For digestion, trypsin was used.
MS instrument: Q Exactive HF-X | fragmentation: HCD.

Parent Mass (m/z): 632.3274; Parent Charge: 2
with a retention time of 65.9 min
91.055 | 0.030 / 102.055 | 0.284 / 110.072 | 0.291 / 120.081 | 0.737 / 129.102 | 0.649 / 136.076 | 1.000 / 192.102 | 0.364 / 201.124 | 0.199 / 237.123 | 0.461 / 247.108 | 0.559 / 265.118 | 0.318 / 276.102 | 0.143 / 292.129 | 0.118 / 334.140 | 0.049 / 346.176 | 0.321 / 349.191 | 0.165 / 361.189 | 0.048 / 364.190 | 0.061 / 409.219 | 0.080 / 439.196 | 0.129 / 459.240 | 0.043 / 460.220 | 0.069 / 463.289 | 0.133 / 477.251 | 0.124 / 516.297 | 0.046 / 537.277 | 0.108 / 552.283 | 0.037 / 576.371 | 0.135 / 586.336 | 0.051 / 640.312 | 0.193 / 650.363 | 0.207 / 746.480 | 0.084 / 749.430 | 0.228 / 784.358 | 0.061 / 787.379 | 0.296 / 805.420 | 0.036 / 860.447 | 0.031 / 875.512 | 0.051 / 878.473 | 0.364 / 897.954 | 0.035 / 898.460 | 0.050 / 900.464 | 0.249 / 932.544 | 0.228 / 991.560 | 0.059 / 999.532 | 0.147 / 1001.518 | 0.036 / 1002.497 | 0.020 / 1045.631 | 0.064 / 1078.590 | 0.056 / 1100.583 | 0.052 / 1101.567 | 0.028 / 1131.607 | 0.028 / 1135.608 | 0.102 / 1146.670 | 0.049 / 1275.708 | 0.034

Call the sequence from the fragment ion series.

The precursor ion at m/z 632.3274 carries charge 2+, so its neutral mass is 1262.640 Da.

From a start of water plus a proton (19.018), the y ions read from the C-terminal end:
y(n) 349.191: +330.173 = a gap that this step does not resolve
y(n) 477.251: +128.060 = Q
y(n) 640.312: +163.061 = Y
y(n) 787.379: +147.067 = F
y(n) 900.464: +113.085 = L/I
y(n) 999.532: +99.068 = V
y(n) 1100.583: +101.051 = T
From: last y ion; to: whole peptide (MH+); difference: 163.06 = Y

b ions in order from the N-terminus, measured from a proton (1.007):
b2 265.118: +264.111 = a gap, perhaps T + Y
b3 364.190: +99.072 = V

Together the steps give YTVLFYQ[330.173], with each open stretch written as its mass. L is written for L/I.

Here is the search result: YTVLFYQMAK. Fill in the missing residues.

Gap 330.173 -> MAK (330.173)
Its calculated mass is 1262.637 Da, and the precursor gives 1262.640.

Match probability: 99%
Fragment assignments: 349.19 (y3), 477.25 (y4), 640.31 (y5), 787.38 (y6), 900.46 (y7), 999.53 (y8), 1100.58 (y9), 265.12 (b2), 364.19 (b3), 129.10 (y1-H2O), 201.12 (y2-NH3), 459.24 (y4-H2O), 460.22 (y4-NH3), 247.11 (b2-H2O), 346.18 (b3-H2O), 237.12 (a2), 292.13 (int(YQ)), 439.20 (int(FYQ)), 552.28 (int(LFYQ)), 120.08 (immonium F), 136.08 (immonium Y)